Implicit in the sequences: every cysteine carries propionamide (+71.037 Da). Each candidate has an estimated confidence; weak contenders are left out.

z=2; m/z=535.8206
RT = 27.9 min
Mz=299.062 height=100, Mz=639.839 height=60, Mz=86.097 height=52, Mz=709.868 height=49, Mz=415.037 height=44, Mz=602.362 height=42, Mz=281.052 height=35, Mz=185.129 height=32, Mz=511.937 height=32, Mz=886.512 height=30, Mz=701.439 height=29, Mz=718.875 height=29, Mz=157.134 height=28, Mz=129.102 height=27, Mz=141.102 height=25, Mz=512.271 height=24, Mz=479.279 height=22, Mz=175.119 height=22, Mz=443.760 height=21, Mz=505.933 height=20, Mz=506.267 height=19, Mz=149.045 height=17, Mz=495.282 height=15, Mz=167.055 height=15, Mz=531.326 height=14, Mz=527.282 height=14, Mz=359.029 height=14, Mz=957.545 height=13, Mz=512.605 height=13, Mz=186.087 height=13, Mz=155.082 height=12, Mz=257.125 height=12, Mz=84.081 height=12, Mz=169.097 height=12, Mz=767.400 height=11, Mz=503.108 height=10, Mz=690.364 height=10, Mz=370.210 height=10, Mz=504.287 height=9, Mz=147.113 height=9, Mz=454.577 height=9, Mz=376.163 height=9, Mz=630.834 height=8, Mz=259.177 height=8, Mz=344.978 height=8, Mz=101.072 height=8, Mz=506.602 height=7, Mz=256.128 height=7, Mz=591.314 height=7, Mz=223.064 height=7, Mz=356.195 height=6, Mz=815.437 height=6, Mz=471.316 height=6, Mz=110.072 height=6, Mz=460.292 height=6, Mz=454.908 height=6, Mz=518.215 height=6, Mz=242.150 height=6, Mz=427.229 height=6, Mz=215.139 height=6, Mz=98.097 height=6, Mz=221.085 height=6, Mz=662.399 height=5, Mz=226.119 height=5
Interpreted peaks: y1 +K 147.113, y4 +ANK 460.292, y5 +A 531.326, y6 +A 602.362, y9 +GQV 886.512, y9^2 443.760, y10 +A 957.545, y10^2 479.279, b2 +IA 185.129, b3 +G 242.150, b4 +Q 370.210, y1-H2O 129.102, a2 157.134, int. AGQ 257.125, int. AGQV 356.195, immonium K-NH3 84.081, immonium L/I 86.097, immonium Q 101.072
Shortlist:
  IAGQVAAANKK (confidence 0.99)
Theoretical neutral mass: 1069.6244 Da; Precursor error: +2.1 ppm; Share of listed intensity explained: 31%; Cleavages seen: 8 of 10; Protein: Small ribosomal subunit protein eS19 (RPS19, P39019); Taxon: Homo sapiens; Residues whose order the peaks leave open: A8-K10

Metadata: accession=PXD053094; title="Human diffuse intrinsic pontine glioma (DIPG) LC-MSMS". Sample organism: Homo sapiens. Sample details: material: anti-Flag immunoprecipitate from whole-cell lysate; extract: Flag affinity pull-down, SDS-PAGE gel bands. The peptides come from proteins digested with trypsin. Instrument: Q Exactive HF, HCD.